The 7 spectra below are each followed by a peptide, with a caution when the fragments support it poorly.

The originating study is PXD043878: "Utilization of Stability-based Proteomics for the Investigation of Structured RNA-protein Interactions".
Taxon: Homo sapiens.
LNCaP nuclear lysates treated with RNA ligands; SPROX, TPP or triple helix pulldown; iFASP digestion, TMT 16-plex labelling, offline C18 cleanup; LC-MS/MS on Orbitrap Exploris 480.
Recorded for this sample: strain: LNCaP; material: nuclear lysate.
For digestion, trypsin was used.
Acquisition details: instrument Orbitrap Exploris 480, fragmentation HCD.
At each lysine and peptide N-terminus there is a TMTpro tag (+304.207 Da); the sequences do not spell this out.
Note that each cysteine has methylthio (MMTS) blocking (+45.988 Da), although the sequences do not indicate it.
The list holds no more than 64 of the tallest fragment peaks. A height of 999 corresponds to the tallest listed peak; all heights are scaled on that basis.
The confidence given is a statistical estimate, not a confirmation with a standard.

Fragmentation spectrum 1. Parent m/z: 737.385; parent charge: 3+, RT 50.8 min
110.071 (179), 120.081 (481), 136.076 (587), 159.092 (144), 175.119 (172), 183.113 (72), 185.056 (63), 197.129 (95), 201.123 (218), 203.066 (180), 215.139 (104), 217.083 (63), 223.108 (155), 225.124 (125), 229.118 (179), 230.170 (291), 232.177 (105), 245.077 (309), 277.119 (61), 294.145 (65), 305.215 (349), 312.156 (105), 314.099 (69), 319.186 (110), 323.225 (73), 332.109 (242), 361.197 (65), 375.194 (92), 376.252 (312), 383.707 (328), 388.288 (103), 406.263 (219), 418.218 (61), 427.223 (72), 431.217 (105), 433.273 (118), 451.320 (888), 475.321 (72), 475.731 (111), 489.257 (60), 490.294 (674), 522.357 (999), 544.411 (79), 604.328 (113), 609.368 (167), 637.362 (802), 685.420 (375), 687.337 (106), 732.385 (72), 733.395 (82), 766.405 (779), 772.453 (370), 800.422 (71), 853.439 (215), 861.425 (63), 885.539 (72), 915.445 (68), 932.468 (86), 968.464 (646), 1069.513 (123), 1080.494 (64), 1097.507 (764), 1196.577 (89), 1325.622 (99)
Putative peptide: ANFESDEVELSYAK (prob. 0.99)
Peak assignments: 120.08 = immonium F, 136.08 = immonium Y, 183.11 = internal LS-18, 185.06 = internal SD-18, 201.12 = internal LS, 203.07 = internal SD, 217.08 = internal ES, 229.12 = internal EV, 245.08 = internal DE, 277.12 = internal FE, 305.22 = whole tag, 314.10 = internal ESD-18, 332.11 = internal ESD, 376.25 = b1, 451.32 = y1, 490.29 = b2, 522.36 = y2, 609.37 = a3, 637.36 = b3, 685.42 = y3, 766.41 = b4, 772.45 = y4, 853.44 = b5, 885.54 = y5, 968.46 = b6, 1069.51 = a7, 1097.51 = b7, 1196.58 = b8, 1325.62 = b9

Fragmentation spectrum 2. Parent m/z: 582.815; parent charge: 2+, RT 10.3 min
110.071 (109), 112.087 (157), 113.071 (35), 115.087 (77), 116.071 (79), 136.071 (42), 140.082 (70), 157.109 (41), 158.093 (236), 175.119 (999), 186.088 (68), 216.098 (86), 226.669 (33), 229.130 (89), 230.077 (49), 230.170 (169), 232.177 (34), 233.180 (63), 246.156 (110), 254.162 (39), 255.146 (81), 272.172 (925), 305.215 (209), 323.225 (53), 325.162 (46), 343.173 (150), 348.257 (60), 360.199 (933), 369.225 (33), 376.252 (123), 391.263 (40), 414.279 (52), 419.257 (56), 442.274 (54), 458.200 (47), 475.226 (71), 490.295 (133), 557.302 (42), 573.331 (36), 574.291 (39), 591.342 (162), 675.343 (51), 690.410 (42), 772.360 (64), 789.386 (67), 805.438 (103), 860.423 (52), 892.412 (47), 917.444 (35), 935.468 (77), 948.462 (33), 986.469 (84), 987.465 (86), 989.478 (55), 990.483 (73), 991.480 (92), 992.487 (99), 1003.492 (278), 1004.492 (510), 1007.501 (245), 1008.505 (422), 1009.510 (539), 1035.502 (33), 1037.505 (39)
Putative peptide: ANTVDNAR (prob. 0.99)
Peak assignments: 112.09 = immonium R-17, 157.11 = y1-18, 158.09 = y1-17, 175.12 = y1, 229.13 = y2-17, 246.16 = y2, 305.22 = whole tag, 343.17 = y3-17, 348.26 = a1, 360.20 = y3, 376.25 = b1, 458.20 = y4-17, 475.23 = y4, 490.30 = b2, 573.33 = b3-18, 574.29 = y5, 591.34 = b3, 675.34 = y6, 690.41 = b4, 772.36 = y7-17, 789.39 = y7, 805.44 = b5

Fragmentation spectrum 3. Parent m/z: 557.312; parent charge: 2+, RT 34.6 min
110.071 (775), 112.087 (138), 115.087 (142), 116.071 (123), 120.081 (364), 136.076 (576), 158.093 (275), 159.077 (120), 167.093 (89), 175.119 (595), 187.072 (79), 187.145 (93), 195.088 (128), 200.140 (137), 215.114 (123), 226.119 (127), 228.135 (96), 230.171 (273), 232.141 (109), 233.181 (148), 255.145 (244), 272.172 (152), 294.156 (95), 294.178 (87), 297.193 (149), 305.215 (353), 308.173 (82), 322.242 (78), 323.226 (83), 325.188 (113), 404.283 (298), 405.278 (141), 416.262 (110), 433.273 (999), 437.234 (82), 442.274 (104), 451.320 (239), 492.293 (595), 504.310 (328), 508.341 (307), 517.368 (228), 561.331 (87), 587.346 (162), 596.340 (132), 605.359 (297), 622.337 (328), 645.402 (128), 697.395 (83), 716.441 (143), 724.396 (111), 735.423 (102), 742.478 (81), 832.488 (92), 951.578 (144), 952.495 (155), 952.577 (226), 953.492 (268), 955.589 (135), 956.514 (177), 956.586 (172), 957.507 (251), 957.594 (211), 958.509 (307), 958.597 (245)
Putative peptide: TTDLFGR (prob. 0.90)
Peak assignments: 112.09 = immonium R-17, 120.08 = immonium F, 158.09 = y1-17, 175.12 = y1, 215.11 = y2-17, 232.14 = y2, 305.22 = whole tag, 492.29 = y4, 622.34 = b3, 735.42 = b4

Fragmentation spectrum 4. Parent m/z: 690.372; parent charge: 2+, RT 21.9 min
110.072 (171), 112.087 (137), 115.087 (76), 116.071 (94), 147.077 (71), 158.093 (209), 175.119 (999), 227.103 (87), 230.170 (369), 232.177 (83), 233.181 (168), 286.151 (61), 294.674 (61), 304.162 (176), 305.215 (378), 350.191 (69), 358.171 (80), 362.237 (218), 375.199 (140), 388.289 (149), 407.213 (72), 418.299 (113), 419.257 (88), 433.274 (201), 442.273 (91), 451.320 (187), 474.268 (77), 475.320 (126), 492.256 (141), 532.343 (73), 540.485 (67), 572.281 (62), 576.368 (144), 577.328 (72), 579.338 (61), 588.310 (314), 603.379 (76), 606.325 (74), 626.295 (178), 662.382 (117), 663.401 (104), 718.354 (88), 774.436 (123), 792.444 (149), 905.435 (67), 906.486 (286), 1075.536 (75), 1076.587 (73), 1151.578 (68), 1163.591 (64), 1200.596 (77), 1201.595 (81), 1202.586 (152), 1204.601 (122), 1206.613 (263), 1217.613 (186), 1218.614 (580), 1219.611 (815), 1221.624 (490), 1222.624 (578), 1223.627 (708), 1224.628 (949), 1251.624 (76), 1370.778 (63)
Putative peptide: GITSENVAER (prob. 0.99)
Peak assignments: 112.09 = immonium R-17, 158.09 = y1-17, 175.12 = y1, 286.15 = y2-18, 304.16 = y2, 305.22 = whole tag, 358.17 = y3-17, 362.24 = b1, 375.20 = y3, 474.27 = y4, 475.32 = b2, 576.37 = b3, 588.31 = y5, 663.40 = b4, 774.44 = b5-18, 792.44 = b5, 905.44 = y8, 906.49 = b6, 1076.59 = b8

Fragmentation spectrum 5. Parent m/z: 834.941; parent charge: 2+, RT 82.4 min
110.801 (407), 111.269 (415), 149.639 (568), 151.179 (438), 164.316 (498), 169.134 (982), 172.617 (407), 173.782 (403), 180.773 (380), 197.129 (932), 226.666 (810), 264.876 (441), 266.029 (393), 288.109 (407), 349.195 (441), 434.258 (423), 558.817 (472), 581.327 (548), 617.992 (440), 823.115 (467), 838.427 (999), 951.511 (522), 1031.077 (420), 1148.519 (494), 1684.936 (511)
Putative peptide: EFEQLAPVLDGF (prob. 0.65)
Peak assignments: 434.26 = b1, 581.33 = b2, 838.43 = b4, 951.51 = b5

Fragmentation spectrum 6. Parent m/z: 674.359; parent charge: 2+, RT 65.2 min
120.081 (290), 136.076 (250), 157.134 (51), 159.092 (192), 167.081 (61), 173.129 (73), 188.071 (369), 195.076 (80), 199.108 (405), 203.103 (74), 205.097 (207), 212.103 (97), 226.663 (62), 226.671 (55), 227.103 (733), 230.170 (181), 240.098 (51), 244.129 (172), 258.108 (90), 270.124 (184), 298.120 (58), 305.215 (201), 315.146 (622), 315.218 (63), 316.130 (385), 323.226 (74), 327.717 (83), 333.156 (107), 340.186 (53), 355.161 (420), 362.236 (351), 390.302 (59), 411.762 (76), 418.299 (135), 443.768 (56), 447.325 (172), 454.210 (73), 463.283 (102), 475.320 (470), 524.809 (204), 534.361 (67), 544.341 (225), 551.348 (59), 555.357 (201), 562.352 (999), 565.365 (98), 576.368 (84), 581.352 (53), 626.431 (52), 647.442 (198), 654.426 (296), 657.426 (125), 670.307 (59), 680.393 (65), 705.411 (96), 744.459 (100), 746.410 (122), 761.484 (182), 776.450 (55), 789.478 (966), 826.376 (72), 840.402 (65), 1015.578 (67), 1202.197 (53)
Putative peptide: GISLNPEQW (prob. 0.99)
Peak assignments: 159.09 = immonium W, 205.10 = y1, 305.22 = whole tag, 315.15 = y2-18, 316.13 = y2-17, 333.16 = y2, 355.16 = internal PEQ, 362.24 = b1, 447.33 = a2, 475.32 = b2, 534.36 = a3, 544.34 = b3-18, 562.35 = b3, 657.43 = b4-18, 761.48 = a5, 789.48 = b5, 1015.58 = b7

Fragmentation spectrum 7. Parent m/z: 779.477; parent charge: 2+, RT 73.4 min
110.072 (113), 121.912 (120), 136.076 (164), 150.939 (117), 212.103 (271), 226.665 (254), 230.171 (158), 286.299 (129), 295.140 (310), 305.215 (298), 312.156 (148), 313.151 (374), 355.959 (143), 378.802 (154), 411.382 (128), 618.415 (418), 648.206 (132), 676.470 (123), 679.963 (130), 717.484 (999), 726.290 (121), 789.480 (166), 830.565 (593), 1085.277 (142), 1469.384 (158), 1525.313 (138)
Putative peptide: SLLVIPNTLAVN (prob. 0.60)
Peak assignments: 295.14 = internal PNT-18, 305.22 = whole tag, 313.15 = internal PNT, 618.42 = b3, 717.48 = b4, 830.57 = b5